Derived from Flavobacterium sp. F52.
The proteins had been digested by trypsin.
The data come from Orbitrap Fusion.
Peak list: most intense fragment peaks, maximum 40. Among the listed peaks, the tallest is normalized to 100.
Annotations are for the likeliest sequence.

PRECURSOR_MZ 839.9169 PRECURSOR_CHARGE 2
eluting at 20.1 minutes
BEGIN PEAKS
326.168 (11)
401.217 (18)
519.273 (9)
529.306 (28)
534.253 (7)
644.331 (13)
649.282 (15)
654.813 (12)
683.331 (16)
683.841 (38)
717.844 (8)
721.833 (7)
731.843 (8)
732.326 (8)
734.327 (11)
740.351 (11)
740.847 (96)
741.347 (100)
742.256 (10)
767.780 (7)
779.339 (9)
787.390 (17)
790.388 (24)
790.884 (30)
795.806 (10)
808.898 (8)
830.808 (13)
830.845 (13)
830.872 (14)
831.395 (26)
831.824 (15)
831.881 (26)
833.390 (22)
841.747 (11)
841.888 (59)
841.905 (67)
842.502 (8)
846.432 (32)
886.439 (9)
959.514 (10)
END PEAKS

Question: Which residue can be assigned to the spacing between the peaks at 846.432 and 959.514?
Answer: Difference 113.082, in line with leucine or isoleucine (L/I) (residue mass 113.084).

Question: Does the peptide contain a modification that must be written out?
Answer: Yes, record deamidation on N3.

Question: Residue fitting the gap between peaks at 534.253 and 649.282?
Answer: A residue mass of 115.027, that of aspartate (D), matches the observed gap of 115.029.

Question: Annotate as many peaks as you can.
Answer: y3 = 401.217 | y4 = 529.306 | b5 = 534.253 | y5 = 644.331 | b6 = 649.282 | y11++ = 654.813 | y12++ = 683.331 | y13-H2O++ = 731.843 | y13-NH3++ = 732.326 | y13++ = 740.847 | y13++ 13C = 741.347 | y14++ = 790.388 | y14++ 13C = 790.884 | precursor-NH3++ = 831.395 | b8 = 833.390 | y7 = 846.432 | y8 = 959.514

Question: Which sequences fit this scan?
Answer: VVN[+0.9840]GYDAITTDKPER
Est. probability: 0.98

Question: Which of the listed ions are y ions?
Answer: y3, y4, y5, y7, y8, y11, y12, y13 and y14.